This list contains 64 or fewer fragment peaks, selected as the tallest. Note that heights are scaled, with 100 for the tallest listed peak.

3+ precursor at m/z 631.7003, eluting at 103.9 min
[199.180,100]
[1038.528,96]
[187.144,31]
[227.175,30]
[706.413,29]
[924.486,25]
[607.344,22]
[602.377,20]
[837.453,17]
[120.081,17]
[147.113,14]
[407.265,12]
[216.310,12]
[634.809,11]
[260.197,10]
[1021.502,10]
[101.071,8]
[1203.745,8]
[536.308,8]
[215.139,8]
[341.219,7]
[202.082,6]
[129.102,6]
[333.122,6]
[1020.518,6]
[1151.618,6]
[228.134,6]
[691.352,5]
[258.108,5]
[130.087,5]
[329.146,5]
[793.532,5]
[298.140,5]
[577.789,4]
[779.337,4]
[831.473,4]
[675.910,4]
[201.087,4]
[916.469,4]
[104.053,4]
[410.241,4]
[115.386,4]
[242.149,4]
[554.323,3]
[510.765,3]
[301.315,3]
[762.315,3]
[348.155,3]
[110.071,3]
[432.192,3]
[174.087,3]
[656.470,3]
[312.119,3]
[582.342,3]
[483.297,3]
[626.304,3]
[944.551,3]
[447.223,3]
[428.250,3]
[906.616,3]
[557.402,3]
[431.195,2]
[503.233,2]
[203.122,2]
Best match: TLQEAFPAEIHVALIIK (prob. 99%)
Molecular formula: C89H145N21O24
Theoretical neutral mass: 1892.0771 Da
Share of listed intensity explained: 25%
Backbone bonds with an ion: 10 of 16
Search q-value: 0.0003
Taxon: Mus musculus
Peaks accounted for: 147.113 -> y1+, 260.197 -> y2+, 187.144 -> y3++, 557.402 -> y5+, 656.470 -> y6+, 793.532 -> y7+, 906.616 -> y8+, 1203.745 -> y11+, 602.377 -> y11++, 675.910 -> y12++, 215.139 -> b2+, 129.102 -> y1-H2O+, 130.087 -> y1-NH3+, 831.473 -> y15-NH3++, 298.140 -> int. PAE, 329.146 -> int. QEA, 348.155 -> int. EAF, 101.071 -> immonium Q, 110.071 -> immonium H, 120.081 -> immonium F

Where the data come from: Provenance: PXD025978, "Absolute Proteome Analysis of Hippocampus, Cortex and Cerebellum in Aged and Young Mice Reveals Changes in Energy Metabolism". The sample under study is from Mus musculus. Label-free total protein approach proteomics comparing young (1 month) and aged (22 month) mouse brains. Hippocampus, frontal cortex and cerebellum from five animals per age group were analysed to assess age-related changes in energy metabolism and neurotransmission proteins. Digestion protease: trypsin. The spectra come from Q Exactive HF, and fragmentation was by HCD.